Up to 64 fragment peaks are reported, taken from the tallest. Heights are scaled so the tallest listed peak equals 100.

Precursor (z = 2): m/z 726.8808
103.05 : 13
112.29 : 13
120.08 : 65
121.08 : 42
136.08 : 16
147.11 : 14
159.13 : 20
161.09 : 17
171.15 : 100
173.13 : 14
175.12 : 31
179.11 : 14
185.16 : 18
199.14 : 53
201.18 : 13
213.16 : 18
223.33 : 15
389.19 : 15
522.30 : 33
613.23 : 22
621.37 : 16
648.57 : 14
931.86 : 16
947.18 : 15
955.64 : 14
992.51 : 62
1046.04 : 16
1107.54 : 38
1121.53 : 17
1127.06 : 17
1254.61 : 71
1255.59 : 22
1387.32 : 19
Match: VVFDGGEQVSFLR
Conf.: high
Mods: none; Chemical formula: C66H101N17O20; Source protein: ER membrane protein complex subunit 7 beta-sandwich domain-containing protein (LOC112277243, A9T5F3); Organism: Physcomitrium patens; Neutral mass: 1451.747 Da; Order not shown by the fragments: G5-Q8, S10-L12
Assignments:
* 120.08 = imm. F
* 171.15 = a(2)
* 175.12 = y(1)
* 199.14 = b(2)
* 522.30 = y(4)
* 621.37 = y(5)
* 992.51 = y(9)
* 1107.54 = y(10)
* 1254.61 = y(11)

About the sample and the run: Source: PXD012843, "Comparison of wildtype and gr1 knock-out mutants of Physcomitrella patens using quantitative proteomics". Species: Physcomitrium patens. Sample details: material: protonema; treatment: low light; mixed genotypes: wild type background (plastid roGFP2 sensor line) and gr1 knockout. The proteins had been digested by trypsin. Instrument = Q Exactive; fragmentation = HCD.